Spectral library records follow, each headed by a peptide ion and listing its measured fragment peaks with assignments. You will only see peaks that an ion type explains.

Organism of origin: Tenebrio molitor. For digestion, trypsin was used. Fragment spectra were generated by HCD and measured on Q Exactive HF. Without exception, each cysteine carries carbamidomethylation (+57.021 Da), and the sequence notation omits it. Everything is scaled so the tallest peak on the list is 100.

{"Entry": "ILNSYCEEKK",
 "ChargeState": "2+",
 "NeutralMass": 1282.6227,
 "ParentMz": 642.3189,
 "msms": {"129.103": [54, "y1-H2O"], "130.087": [6, "y1-NH3"], "133.043": [7, "immonium C(cam)"], "136.076": [19, "immonium Y"], "147.113": [22, "y1"], "199.181": [100, "a2"], "227.176": [35, "b2"], "275.209": [11, "y2"], "341.219": [7, "b3"], "419.124": [8, "int(CEE)"], "472.217": [7, "y7^2"], "520.724": [10, "y8-NH3^2"], "529.234": [17, "y8^2"], "533.294": [6, "y4"], "577.268": [11, "y9-NH3^2"], "585.783": [15, "y9^2"], "633.310": [8, "prec-H2O^2"], "693.324": [18, "y5"], "856.386": [22, "y6"], "943.420": [35, "y7"], "1040.442": [19, "y8-NH3"], "1057.464": [87, "y8"], "1170.546": [21, "y9"]}}
Estimated probability: 99%

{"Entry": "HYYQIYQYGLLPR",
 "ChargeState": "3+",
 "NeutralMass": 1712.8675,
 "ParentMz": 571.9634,
 "msms": {"110.072": [15, "immonium H"], "136.076": [100, "immonium Y"], "143.118": [5, "int(GL-CO)"], "171.113": [4, "int(GL)"], "175.119": [8, "y1"], "255.145": [16, "y2-NH3"], "272.172": [13, "y2"], "273.135": [6, "a2"], "292.130": [10, "int(YQ)"], "296.629": [4, "b4^2"], "301.129": [21, "b2"], "334.176": [3, "int(YGL)"], "368.230": [2, "y3-NH3"], "385.256": [9, "y3"], "405.215": [3, "int(YQI)"], "446.181": [7, "b3-H2O"], "455.196": [3, "int(YYQ)"], "464.194": [8, "b3"], "498.340": [8, "y4"], "555.362": [46, "y5"], "564.258": [4, "a4"], "592.251": [35, "b4"], "677.339": [9, "a5"], "688.312": [3, "b5-NH3"], "705.336": [35, "b5"], "718.425": [44, "y6"], "829.457": [13, "y7-NH3"], "846.483": [20, "y7"], "868.398": [8, "b6"], "996.453": [5, "b7"], "1009.540": [5, "y8"]}}
Estimated probability: 99%